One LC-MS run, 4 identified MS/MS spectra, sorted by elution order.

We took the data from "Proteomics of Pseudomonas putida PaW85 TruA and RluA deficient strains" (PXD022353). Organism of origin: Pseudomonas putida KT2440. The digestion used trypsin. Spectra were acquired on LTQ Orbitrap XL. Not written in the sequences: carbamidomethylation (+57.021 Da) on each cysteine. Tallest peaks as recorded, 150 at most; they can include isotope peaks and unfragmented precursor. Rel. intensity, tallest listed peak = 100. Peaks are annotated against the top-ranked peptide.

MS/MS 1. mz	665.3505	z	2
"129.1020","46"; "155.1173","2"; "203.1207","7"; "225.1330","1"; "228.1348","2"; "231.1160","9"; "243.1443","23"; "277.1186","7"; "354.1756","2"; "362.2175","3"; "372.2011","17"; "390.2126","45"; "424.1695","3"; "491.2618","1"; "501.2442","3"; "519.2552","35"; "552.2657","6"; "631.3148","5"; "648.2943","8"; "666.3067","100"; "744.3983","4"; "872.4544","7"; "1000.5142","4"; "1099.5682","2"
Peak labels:
mz,ion
203.1207,a2+
231.1160,b2+
631.3148,y6+
744.3983,y7+
872.4544,y8+
1000.5142,y9+
Assignment: VMVQQINAAAER
Estimated probability: 90%
Calculated mass: 1328.6871 Da
Precursor mass error: -0.5 ppm
Explained intensity: 10%
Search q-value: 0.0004
Residues whose order the peaks leave open: V1-M2, N7-R12

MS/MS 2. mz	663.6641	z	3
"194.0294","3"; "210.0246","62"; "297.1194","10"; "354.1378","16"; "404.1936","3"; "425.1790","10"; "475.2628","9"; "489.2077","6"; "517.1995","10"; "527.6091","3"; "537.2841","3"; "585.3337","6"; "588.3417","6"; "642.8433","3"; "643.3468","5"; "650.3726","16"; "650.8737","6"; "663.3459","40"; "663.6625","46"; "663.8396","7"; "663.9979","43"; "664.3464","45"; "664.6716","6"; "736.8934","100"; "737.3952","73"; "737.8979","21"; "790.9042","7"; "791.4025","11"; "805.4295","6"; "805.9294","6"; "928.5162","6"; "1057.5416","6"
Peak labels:
mz,ion
354.1378,internal SEH
475.2628,y5+
489.2077,a4+
517.1995,b4+
537.2841,y14+++
588.3417,y6+
663.6625,p+++
663.9979,p+++ iso1
736.8934,y13++
737.3952,y13++ iso1
737.8979,y13++ iso2
805.4295,y14++
805.9294,y14++ iso1
Assignment: YSEHPPREEYLLTAAGR
Estimated probability: 90%
Calculated mass: 1987.9752 Da
Precursor mass error: -2.4 ppm
Explained intensity: 58%
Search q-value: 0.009
Residues whose order the peaks leave open: Y1-E3, P5-L11, T13-R17

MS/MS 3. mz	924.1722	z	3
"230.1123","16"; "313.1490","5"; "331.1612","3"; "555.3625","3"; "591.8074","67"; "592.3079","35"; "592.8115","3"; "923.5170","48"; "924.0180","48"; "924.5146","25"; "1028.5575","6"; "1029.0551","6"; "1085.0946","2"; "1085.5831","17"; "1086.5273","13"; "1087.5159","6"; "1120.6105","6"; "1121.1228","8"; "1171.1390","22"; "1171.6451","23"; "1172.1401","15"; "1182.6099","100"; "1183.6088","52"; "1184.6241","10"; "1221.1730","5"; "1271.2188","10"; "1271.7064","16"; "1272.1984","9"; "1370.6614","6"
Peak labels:
mz,ion
230.1123,b2+
313.1490,b3-H2O+
331.1612,b3+
555.3625,y5+
1028.5575,y18++
1029.0551,y18++ iso1
1085.0946,y19++
1120.6105,y20++
1171.1390,y21++
1171.6451,y21++ iso1
1172.1401,y21++ iso2
1271.2188,y23++
Assignment: TQTVTAIEQAHLMVHADQKIPAVLR
Estimated probability: 90%
Calculated mass: 2769.4960 Da
Precursor mass error: -0.4 ppm
Explained intensity: 20%
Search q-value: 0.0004
Residues whose order the peaks leave open: T1-Q2, E8-I20, P21-R25

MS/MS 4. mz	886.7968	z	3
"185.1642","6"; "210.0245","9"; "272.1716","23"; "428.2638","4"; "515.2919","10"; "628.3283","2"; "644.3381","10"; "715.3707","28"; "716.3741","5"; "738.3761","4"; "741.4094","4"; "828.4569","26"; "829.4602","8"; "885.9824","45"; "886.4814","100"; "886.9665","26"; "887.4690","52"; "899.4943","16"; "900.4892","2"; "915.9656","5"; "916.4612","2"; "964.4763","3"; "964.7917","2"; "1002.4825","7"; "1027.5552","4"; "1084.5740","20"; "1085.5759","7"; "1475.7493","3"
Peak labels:
mz,ion
185.1642,a2+
272.1716,y2+
428.2638,y4+
515.2919,y5+
628.3283,b6+
644.3381,y6+
715.3707,y7+
716.3741,y7+ iso1
738.3761,b13++
741.4094,b7+
828.4569,y8+
829.4602,y8+ iso1
899.4943,y9+
915.9656,b17++
916.4612,b17++ iso1
1027.5552,y10+
1084.5740,y11+
1085.5759,y11+ iso1
1475.7493,b13+
Assignment: VIDTAQIYKNEAEVGQAIAESGVPR
Estimated probability: 95%
Calculated mass: 2657.3661 Da
Precursor mass error: +0.9 ppm
Explained intensity: 43%
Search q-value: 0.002
Residues whose order the peaks leave open: V1-Q6, Y8-E13, G22-V23, P24-R25